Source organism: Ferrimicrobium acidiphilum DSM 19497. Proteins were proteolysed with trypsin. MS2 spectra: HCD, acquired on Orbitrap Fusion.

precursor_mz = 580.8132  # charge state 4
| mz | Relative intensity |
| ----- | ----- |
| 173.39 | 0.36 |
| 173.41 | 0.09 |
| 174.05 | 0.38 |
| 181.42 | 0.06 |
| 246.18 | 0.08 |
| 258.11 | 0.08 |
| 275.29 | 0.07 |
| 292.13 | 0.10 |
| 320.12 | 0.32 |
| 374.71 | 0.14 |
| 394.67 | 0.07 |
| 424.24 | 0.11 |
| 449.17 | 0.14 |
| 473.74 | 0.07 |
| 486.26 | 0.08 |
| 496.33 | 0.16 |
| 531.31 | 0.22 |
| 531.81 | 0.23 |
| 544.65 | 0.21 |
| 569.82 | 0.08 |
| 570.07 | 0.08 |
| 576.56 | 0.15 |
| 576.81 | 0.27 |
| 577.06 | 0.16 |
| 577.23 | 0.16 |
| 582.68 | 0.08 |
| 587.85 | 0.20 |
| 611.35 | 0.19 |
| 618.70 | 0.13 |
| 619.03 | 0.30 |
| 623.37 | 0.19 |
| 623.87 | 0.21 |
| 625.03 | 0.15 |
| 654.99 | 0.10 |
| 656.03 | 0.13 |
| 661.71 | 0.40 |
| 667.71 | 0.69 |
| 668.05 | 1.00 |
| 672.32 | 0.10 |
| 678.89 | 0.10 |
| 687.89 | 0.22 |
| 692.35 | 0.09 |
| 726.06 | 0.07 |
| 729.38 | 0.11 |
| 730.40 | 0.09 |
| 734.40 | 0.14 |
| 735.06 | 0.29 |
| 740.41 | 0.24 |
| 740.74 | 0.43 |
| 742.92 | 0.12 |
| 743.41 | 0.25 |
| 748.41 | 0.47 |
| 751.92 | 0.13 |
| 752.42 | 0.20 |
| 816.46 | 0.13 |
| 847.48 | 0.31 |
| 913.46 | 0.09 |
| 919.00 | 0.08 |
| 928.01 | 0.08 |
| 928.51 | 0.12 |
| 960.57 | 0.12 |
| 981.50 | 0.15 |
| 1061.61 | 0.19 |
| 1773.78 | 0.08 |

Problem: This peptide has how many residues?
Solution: 19 residues.

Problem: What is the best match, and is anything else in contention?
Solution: TW[Dioxidation]EQLKQEALTLVHDHLVK (0.90)

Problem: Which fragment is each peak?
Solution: 246.18: y2, 258.11: internal EQ, 292.13: a2, 320.12: b2, 374.71: y6²⁺, 424.24: y7²⁺, 449.17: b3, 473.74: b7²⁺, 496.33: y4, 531.31: y9²⁺, 531.81: y9²⁺ 13C, 576.56: parent-NH3⁴⁺, 576.81: parent-NH3⁴⁺ 13C, 577.06: parent-NH3⁴⁺ 13C2, 577.23: b4, 587.85: y10²⁺, 611.35: y5, 623.37: y11²⁺, 623.87: y11²⁺ 13C, 667.71: y17³⁺, 668.05: y17³⁺ 13C, 672.32: b11-NH3²⁺, 678.89: y12-H2O²⁺, 687.89: y12²⁺, 692.35: b17³⁺, 730.40: y6-H2O, 740.41: y18³⁺, 740.74: y18³⁺ 13C, 742.92: y13-H2O²⁺, 743.41: y13-NH3²⁺, 748.41: y6, 751.92: y13²⁺, 752.42: y13²⁺ 13C, 847.48: y7, 960.57: y8, 981.50: b16²⁺, 1061.61: y9

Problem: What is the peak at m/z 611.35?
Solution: m/z 611.35 represents y5, namely the last 5 residues (DHLVK), charge 1+.

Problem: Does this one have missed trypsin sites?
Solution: No cut occurred after K6, so the count is 1.